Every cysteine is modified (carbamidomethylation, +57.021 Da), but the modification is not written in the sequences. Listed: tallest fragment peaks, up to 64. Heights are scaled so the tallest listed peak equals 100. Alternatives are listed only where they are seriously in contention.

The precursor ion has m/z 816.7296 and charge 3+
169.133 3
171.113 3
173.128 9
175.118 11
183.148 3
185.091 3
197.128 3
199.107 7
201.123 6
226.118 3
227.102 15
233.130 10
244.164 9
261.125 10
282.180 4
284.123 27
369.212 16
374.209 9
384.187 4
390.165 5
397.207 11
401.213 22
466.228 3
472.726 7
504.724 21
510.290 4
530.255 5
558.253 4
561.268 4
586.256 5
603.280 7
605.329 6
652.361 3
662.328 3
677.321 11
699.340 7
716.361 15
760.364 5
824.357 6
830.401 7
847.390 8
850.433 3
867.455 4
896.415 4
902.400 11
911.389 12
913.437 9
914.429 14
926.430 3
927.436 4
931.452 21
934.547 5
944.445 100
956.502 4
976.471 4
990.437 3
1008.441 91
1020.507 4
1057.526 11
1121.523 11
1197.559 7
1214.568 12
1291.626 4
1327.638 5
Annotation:
m/z 175.118: y1
m/z 401.213: y3
m/z 530.255: y4
m/z 677.321: y5
m/z 824.357: y6
m/z 911.389: y7
m/z 1008.441: y8
m/z 504.724: y8(2+)
m/z 1121.523: y9
m/z 561.268: y9(2+)
m/z 1291.626: y11
m/z 261.125: b2
m/z 374.209: b3
m/z 603.280: b5
m/z 716.361: b6
m/z 830.401: b7
m/z 931.452: b8
m/z 1214.568: b11
m/z 384.187: y3-NH3
m/z 760.364: y6-CH4SO
m/z 847.390: y7-CH4SO
m/z 944.445: y8-CH4SO
m/z 990.437: y8-H2O
m/z 472.726: y8-CH4SO(2+)
m/z 1057.526: y9-CH4SO
m/z 197.128: b2-CH4SO
m/z 586.256: b5-NH3
m/z 652.361: b6-CH4SO
m/z 699.340: b6-NH3
m/z 867.455: b8-CH4SO
m/z 913.437: b8-H2O
m/z 914.429: b8-NH3
m/z 233.130: a2
m/z 171.113: internal-GI
m/z 185.091: internal-PS
m/z 199.107: internal-TP
m/z 227.102: internal-PE
m/z 284.123: internal-PEG
m/z 397.207: internal-PEGI
m/z 510.290: internal-PEGII
Best match: M[+15.9949]LLDNINTPEGIIPSM[+15.9949]FEPER
Reliability: 0.99
Formula: C106H170N26O36S2
Calculated monoisotopic mass: 2447.1712 Da
Mass error: -1.7 ppm
Share of listed intensity explained: 81%
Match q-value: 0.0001
Precursor neutral mass: 2447.167 Da

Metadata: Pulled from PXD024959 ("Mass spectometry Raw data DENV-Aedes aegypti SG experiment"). Species in the dataset: Aedes aegypti and Dengue virus. The study looks for Aedes aegypti salivary gland proteins that bind dengue virus particles. Sucrose-purified DENV2 virions were incubated with or without salivary gland extract, re-purified on a sucrose gradient and analysed by LC-MS/MS in three biological replicates. Candidate binders were then tested by RNAi in cells and mosquitoes. Protein cleavage by trypsin.